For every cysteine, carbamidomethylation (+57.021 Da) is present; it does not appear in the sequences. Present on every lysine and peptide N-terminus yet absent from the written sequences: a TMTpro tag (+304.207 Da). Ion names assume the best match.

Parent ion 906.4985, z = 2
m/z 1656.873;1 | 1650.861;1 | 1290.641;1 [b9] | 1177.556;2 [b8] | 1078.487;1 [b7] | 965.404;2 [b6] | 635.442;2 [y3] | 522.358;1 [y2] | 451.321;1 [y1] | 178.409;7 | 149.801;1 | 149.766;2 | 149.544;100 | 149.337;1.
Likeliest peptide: DS[Formyl]DEADLVLAK [35%]; or something else [65%]
Precursor neutral mass: 1810.982 Da

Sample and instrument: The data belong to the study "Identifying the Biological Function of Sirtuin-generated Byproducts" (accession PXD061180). Sample origin: Homo sapiens. Conditions of this sample: strain: HCT116; material: cell lysate; extract: soluble fraction after 48-58 °C heat gradient; multiplexed treatments: water control, O-acetyl-ADP-ribose, ADP-ribose, nicotinamide, NAD, AMP (1 mM each). Digestion: trypsin. Spectra were acquired by HCD fragmentation; the instrument was Orbitrap Fusion Lumos.